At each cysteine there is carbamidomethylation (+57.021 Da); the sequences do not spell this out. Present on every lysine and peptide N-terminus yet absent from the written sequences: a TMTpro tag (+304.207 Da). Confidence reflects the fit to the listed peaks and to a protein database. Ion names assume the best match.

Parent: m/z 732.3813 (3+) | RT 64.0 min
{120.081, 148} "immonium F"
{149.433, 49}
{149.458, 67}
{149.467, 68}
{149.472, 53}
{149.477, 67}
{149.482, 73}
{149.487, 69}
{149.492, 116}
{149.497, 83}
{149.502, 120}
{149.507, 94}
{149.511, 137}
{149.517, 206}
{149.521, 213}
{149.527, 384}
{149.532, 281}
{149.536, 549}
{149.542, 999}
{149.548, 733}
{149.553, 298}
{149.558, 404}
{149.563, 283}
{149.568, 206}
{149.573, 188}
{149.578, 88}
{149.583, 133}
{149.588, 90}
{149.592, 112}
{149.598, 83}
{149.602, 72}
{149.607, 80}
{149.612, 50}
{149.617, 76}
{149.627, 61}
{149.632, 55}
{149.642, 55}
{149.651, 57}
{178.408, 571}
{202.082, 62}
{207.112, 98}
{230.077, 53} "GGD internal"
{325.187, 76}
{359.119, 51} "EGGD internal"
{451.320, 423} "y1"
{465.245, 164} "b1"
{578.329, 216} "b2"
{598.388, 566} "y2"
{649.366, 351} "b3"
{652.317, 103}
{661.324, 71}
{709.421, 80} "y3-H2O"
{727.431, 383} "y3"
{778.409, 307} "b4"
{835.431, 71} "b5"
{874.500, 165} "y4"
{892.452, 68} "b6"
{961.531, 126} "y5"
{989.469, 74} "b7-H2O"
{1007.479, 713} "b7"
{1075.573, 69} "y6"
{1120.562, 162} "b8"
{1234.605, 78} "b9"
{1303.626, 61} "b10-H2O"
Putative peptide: CLAEGGDLNSFEFK
Est. probability: 99%
Mods: only the fixed ones
Theoretical neutral mass: 2194.1226 Da
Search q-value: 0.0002
Protein match: Protein lin-9 homolog (LIN9, Q5TKA1)
Protein positions: 476-489
Protein's organism: Homo sapiens
Precursor neutral mass: 2194.122 Da
Order not fixed by the main ion series: none

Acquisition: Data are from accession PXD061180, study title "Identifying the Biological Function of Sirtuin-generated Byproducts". Biological source: Homo sapiens. Conditions of this sample: strain: HCT116; material: cell lysate; extract: soluble fraction after 48-58 °C heat gradient; multiplexed treatments: water control, O-acetyl-ADP-ribose, ADP-ribose, nicotinamide, NAD, AMP (1 mM each). Cleaved with trypsin. MS/MS on Orbitrap Fusion Lumos, fragmentation by HCD.